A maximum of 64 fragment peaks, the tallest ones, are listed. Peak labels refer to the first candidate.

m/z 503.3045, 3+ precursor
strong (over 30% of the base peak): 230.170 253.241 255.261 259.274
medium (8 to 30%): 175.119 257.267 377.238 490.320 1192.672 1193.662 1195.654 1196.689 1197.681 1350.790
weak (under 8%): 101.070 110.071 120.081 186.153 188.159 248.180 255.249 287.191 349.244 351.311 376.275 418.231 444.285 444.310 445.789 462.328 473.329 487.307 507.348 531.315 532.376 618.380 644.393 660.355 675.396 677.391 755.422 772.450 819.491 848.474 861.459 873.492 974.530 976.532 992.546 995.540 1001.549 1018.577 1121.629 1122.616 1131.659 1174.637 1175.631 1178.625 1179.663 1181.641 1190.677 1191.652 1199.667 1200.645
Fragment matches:
175.119	y1
532.376	y2
1018.577	y6
1131.659	y7
377.238	b1
490.320	b2
618.380	b3
976.532	b6
644.393	y3-NH3
772.450	y4-NH3
873.492	y5-NH3
1001.549	y6-NH3
349.244	a1
462.328	a2
101.070	imm. Q
120.081	imm. F
230.170	cleaved tag
Assignment: (tmt)-FIQTQEK(tmt)R (high, 90%)
Modified residues: a TMT 6/10/11-plex tag on the N-terminus and a TMT 6/10/11-plex tag on K7; Chemical formula: C62[13C]8H116N16[15N]2O18; Monoisotopic mass: 1506.8924 Da; Precursor error: -0.5 ppm; Explained intensity: 20%; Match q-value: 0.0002; Organism: Mytilus galloprovincialis; Measured neutral mass: 1506.892 Da

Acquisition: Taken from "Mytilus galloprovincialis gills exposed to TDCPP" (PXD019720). Sample source (organism): Mytilus galloprovincialis. Proteins were proteolysed with trypsin. Source instrument: LTQ Orbitrap Elite.